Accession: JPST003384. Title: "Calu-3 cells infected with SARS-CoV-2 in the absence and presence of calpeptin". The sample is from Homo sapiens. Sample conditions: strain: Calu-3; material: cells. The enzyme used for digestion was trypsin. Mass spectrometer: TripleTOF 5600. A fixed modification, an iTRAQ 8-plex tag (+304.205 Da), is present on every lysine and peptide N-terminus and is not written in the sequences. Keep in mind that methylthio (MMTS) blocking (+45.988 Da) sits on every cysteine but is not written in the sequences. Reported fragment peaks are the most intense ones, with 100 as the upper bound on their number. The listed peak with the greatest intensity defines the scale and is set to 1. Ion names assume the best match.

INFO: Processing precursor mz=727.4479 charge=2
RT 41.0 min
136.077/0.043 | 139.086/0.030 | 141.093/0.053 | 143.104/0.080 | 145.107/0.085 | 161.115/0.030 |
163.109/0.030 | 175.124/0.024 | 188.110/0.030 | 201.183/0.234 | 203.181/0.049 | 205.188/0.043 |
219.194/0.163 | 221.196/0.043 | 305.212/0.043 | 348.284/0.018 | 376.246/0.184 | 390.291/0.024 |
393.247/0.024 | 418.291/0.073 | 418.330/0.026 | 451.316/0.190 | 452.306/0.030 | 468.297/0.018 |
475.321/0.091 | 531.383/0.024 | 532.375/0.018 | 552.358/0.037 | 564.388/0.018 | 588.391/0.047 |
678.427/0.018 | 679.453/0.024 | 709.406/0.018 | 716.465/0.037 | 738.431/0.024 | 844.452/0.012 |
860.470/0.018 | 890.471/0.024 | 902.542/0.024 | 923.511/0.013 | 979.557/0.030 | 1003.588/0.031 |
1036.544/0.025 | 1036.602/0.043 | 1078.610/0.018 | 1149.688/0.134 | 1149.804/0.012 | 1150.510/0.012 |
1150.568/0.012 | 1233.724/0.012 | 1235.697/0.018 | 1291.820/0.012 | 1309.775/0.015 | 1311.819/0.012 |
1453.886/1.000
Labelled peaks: 451.316 [y1 +K], 552.358 [y2 +T], 738.431 [y3 +W], 376.246 [b1 +A], 475.321 [b2 +V], 588.391 [b3 +L], 716.465 [b4 +Q], 902.542 [b5 +W], 1003.588 [b6 +T], 1453.886 [precursor], 305.212 [tag ion]
Candidates, best first:
* AVLQWTK [98%]
PTMs: only the fixed ones | Chemical formula: C54[13C]14H112N16[15N]2O16 | Precursor error: -7.0 ppm | Protein: ERO1-like protein alpha (ERO1A, Q96HE7) | Residues: 151-157 | Organism: Homo sapiens | Observed mass: 1452.881 Da